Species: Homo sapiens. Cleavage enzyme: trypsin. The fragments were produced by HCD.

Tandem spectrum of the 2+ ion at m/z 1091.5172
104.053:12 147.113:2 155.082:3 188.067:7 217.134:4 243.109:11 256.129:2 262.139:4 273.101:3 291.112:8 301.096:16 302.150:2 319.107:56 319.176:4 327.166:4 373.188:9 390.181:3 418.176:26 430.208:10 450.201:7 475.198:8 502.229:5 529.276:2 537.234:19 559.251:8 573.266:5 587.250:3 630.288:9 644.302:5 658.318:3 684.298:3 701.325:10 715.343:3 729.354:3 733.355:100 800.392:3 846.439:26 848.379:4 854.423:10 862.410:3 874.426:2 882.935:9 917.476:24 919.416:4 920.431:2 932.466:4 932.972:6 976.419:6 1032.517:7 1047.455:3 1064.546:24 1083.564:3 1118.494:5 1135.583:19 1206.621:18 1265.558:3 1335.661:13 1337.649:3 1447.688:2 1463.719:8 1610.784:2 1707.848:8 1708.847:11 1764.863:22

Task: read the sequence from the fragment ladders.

The precursor has m/z 1091.5172 and charge 2+, which gives a neutral mass of 2181.020 Da.

y series, C-terminal residue first, counted from water plus a proton (19.018):
y1 147.113: +128.095 = K
y2 262.139: +115.026 = D
y4 450.201: +188.062 = a gap (could be G + M, or S + T, in either order)
y5 537.234: +87.033 = S
y7 733.355: +196.121 = a gap (could be P + V, in either order)
y8 846.439: +113.084 = L/I
y9 917.476: +71.037 = A
y10 1064.546: +147.070 = F
y11 1135.583: +71.037 = A
y12 1206.621: +71.038 = A
y13 1335.661: +129.040 = E
y14 1463.719: +128.058 = Q
y15 1610.784: +147.065 = F
y16 1707.848: +97.064 = P
y17 1764.863: +57.015 = G
Taking the last y ion from MH+ leaves 417.16 = an unassigned stretch

b series from the N-terminal end, starting value H+ (1.007):
b? 188.067: +187.060 = an unassigned stretch
b? 319.107: +131.040 = M
b? 418.176: +99.069 = V
b? 475.198: +57.022 = G
b? 976.419: +501.221 = an unassigned stretch
b? 1047.455: +71.036 = A
b? 1118.494: +71.039 = A
b? 1265.558: +147.064 = F

Together the steps give <gap 187.060>MVGPFQEAAFAL<gap 196.121>S<gap 188.062>DK, with each open stretch written as its mass. Read L as L or I.

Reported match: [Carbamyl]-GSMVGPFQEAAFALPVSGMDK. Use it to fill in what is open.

- [Carbamyl]-GS: calculated 187.059, observed 187.060
- PV: calculated 196.121, observed 196.121
- GM: calculated 188.062, observed 188.062
Its calculated mass is 2181.023 Da, and the precursor gives 2181.020.

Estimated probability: 99%
Assignments: immonium M = 104.053, y1+ = 147.113, internal GP = 155.082, b2+ = 188.067, y2+ = 262.139, a3+ = 291.112, b3-H2O+ = 301.096, internal GPF = 302.150, b3+ = 319.107, internal PFQ = 373.188, a4+ = 390.181, b4+ = 418.176, internal GPFQ = 430.208, y4+ = 450.201, b5+ = 475.198, internal PFQE = 502.229, y5+ = 537.234, internal PFQEA = 573.266, internal PVSGMD = 587.250, internal PFQEAA = 644.302, y7-H2O+ = 715.343, y7+ = 733.355, y8+ = 846.439, y16++ = 854.423, y17-NH3++ = 874.426, y17++ = 882.935, y9+ = 917.476, y18++ = 932.466, y18++ 13C = 932.972, b9+ = 976.419, b10+ = 1047.455, y10+ = 1064.546, b11+ = 1118.494, y11+ = 1135.583, y12+ = 1206.621, b12+ = 1265.558, y13+ = 1335.661, y14+ = 1463.719, y15+ = 1610.784, y16+ = 1707.848, y16+ 13C = 1708.847, y17+ = 1764.863